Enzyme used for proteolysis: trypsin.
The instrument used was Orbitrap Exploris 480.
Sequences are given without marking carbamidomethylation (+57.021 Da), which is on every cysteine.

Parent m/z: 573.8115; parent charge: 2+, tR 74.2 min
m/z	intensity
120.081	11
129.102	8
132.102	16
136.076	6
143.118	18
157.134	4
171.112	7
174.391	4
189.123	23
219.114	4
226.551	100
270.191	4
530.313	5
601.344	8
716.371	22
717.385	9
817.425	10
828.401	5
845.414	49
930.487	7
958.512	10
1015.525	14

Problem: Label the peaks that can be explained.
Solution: 132.102: y1+ +L, 189.123: y2+ +G, 270.191: b2+ +RL, 530.313: b4+ +PY, 601.344: b5+ +A, 716.371: b6+ +D, 845.414: b7+ +E, 958.512: b8+ +L, 1015.525: b9+ +G, 171.112: y2-H2O+, 828.401: b7-NH3+, 817.425: a7+, 136.076: immonium Y

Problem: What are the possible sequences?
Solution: {"RLPYADELGL": 0.99}

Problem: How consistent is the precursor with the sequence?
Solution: The m/z should be 573.8113 in theory, so the error is +0.3 ppm.

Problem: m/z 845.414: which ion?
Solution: m/z 845.414 corresponds to b7+, i.e. the first 7 residues (RLPYADE), charge 1+.

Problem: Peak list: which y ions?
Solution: y1 and y2.

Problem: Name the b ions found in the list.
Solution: b2, b4, b5, b6, b7, b8 and b9.